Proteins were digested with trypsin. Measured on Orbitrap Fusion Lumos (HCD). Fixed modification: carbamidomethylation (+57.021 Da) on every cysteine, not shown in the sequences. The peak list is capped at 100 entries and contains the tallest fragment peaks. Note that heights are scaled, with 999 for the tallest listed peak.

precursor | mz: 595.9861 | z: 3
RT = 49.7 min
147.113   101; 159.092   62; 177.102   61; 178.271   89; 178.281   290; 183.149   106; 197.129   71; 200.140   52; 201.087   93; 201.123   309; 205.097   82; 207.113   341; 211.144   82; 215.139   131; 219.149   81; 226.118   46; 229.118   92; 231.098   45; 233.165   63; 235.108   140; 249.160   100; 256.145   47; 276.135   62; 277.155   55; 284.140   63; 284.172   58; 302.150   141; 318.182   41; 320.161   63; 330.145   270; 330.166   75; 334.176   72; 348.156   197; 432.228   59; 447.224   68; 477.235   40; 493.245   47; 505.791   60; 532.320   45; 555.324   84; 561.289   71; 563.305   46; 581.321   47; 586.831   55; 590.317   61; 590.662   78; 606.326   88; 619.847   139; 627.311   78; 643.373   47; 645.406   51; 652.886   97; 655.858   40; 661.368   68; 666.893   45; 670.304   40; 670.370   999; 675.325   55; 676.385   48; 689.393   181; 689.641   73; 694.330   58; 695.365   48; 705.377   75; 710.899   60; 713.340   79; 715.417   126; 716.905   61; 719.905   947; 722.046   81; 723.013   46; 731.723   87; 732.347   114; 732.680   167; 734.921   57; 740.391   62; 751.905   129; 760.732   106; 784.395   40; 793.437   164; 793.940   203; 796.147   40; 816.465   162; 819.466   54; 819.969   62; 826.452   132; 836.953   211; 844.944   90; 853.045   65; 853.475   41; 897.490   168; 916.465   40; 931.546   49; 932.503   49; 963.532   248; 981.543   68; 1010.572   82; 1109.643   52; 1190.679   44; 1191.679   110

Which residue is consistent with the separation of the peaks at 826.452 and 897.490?
The match is alanine (A): gap 71.038, residue mass 71.037.

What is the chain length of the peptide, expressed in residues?
Residue count: 16.

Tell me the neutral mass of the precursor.
Using (m/z − 1.00728) × 3, the mass is 1784.936 Da.

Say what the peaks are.
147.113 [y1], 689.393 [y6], 826.452 [y7], 897.490 [y8], 1010.572 [y9], 505.791 [y9^2], 1109.643 [y10], 555.324 [y10^2], 619.847 [y11^2], 670.370 [y12^2], 719.905 [y13^2], 793.437 [y14^2], 836.953 [y15^2], 201.087 [b2], 348.156 [b3], 447.224 [b4], 661.368 [y12-H2O^2], 710.899 [y13-H2O^2], 330.145 [b3-H2O], 320.161 [a3], 590.317 [p-NH3^3], 330.166 [int(VTE)], 334.176 [int(SFV)], 477.235 [int(FVTE)], 793.940 [y14^2 13C]

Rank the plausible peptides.
[+42.0106]-ASFVTEVLAHSGRLEK - 99%

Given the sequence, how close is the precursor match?
Theory gives m/z 595.9880; the error is then -3.1 ppm.

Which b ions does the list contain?
b2, b3 and b4.

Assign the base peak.
m/z 670.370 is due to y12^2, that is, the last 12 residues (TEVLAHSGRLEK), charge 2+.